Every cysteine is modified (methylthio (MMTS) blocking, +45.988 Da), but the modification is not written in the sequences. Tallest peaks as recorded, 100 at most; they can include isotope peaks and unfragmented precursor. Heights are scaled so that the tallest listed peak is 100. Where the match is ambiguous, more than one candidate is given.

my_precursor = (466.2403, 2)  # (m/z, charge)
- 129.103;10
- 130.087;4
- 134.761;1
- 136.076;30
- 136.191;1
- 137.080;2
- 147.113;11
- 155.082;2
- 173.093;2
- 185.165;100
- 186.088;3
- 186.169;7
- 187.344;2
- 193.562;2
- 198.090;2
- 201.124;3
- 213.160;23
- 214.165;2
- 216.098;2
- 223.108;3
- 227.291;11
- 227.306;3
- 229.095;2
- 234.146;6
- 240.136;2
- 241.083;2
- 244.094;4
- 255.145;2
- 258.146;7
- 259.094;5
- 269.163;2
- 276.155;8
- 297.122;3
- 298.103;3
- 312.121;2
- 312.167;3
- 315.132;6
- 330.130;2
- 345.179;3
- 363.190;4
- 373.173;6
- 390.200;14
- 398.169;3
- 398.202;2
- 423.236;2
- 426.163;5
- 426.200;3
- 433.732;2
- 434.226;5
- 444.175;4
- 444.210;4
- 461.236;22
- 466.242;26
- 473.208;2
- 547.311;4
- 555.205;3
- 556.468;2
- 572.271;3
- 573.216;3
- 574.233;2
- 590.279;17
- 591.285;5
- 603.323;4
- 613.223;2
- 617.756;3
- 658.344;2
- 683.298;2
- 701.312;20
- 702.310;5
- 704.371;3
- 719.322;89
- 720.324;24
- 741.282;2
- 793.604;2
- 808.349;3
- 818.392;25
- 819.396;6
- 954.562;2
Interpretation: LVEEANEK
Match confidence: confident, 99%
Modified residues: none
Calculated mass: 930.4658 Da
Error: +0.2 ppm
Share of listed intensity explained: 76%
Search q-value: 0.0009
Stretches of unproven order: none
Peak identities: 147.113 (y1), 276.155 (y2), 390.200 (y3), 461.236 (y4), 590.279 (y5), 719.322 (y6), 818.392 (y7), 213.160 (b2), 129.103 (y1-H2O), 130.087 (y1-NH3), 258.146 (y2-H2O), 373.173 (y3-NH3), 444.210 (y4-NH3), 572.271 (y5-H2O), 701.312 (y6-H2O), 185.165 (a2), 466.242 (prec 2+), 186.088 (int(AN)), 216.098 (int(NE-CO)), 241.083 (int(EE-H2O)), 244.094 (int(NE)), 259.094 (int(EE)), 297.122 (int(EAN-H2O)), 312.121 (int(EEA-H2O)), 315.132 (int(EAN)), 330.130 (int(EEA)), 444.175 (int(EEAN)), 186.169 (a2 isotope), 214.165 (b2 isotope), 591.285 (y5 isotope), 702.310 (y6-H2O isotope), 720.324 (y6 isotope), 819.396 (y7 isotope)

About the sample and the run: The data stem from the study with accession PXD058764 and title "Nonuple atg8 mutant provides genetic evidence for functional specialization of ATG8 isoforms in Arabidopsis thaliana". The sample under study is from Arabidopsis thaliana. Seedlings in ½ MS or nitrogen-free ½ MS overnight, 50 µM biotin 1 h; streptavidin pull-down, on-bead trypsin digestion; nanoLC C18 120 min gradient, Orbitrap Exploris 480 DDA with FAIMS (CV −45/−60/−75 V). Conditions of this sample: strain: Col-0; material: seedlings, 7-day-old; extract: streptavidin pull-down of biotinylated proteins, on-bead trypsin digest. The enzyme used for digestion was trypsin. Measured on Orbitrap Exploris 480 (HCD).